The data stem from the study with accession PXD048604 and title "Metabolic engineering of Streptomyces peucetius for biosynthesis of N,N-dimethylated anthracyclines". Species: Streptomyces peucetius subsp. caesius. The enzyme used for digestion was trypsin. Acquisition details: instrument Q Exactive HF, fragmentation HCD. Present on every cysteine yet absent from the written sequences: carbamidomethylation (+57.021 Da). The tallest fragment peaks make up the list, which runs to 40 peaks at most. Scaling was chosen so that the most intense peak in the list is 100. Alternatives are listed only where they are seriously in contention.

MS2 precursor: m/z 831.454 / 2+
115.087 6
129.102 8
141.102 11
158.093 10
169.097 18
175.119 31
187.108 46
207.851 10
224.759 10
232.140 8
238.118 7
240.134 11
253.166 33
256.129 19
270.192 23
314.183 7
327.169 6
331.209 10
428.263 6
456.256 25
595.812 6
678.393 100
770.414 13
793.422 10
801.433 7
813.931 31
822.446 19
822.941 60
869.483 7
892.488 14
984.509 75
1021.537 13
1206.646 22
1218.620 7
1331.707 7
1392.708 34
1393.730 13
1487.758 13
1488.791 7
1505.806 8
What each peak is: 158.093 y1-17 | 175.119 y1 | 232.140 y2 | 253.166 b2-17 | 270.192 b2 | 314.183 y3-17 | 331.209 y3 | 428.263 a4 | 456.256 b4 | 678.393 y6 | 770.414 b7 | 793.422 y7 | 822.446 prec-18^2+ | 822.941 prec-17^2+ | 869.483 b8 | 892.488 y8 | 984.509 b9 | 1021.537 y9 | 1206.646 y11 | 1218.620 b11 | 1331.707 b12 | 1392.708 y13
Hits:
#1 LRGEGKEVDAYIVGR [99%]
Mods: none; Elemental formula: C72H120N22O23; Calculated mass: 1660.8897 Da; Explained intensity: 69%; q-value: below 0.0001; Precursor neutral mass: 1660.893 Da; Stretches of unproven order: L1-R2, G3-E4, G5-K6, A10-Y11